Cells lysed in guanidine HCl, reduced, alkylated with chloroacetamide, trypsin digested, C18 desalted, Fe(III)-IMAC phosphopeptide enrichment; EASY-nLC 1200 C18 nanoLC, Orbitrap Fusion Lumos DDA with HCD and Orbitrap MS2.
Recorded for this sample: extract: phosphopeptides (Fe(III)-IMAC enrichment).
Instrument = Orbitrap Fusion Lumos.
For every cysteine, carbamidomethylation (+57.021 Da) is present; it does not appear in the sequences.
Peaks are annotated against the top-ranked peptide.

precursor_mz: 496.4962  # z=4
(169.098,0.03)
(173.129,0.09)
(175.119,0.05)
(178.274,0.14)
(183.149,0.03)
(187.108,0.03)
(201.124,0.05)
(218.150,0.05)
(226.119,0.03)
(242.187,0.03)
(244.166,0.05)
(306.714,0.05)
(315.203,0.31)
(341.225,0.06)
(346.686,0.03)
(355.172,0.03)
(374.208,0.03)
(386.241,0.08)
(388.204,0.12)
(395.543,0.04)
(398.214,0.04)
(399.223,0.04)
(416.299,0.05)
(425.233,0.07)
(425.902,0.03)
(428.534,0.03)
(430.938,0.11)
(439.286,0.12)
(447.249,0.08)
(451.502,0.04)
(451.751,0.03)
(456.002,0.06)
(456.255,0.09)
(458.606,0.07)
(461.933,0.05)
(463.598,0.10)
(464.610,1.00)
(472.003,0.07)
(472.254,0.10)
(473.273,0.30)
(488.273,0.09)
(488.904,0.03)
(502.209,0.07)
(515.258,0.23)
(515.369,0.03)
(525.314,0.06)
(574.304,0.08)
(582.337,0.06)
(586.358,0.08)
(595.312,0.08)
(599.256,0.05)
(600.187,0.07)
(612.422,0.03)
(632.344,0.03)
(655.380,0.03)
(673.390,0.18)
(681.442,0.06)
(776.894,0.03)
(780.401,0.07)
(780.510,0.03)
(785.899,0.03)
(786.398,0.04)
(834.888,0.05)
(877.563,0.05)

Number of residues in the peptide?
Peptide length = 17 residues.

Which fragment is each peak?
218.150 [y2]; 315.203 [y3]; 386.241 [y4]; 473.273 [y5]; 586.358 [y6]; 673.390 [y7]; 461.933 [y13^3]; 574.304 [y15^3]; 600.187 [b4]; 599.256 [b9^2]; 834.888 [b14^2]; 201.124 [y2-NH3]; 655.380 [y7-H2O]; 355.172 [b3-CH4SO]; 502.209 [b4-H3PO4]; 785.899 [b14-H3PO4^2]; 472.003 [precursor-H3PO4^4]; 472.254 [precursor-H3PO4^4 13C]; 786.398 [b14-H3PO4^2 13C]

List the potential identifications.
M(+15.99)DRT(+79.97)PEKDKISLSAPAK
How sure: near certain

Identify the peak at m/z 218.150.
The peak at m/z 218.150 is assigned to y2, which represents the last 2 residues (AK), charge 1+.

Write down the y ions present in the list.
y2, y3, y4, y5, y6, y7, y13 and y15.

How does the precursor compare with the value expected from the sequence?
The calculated m/z equals 496.4959; accordingly, the error equals +0.7 ppm.

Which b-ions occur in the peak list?
b4, b9 and b14.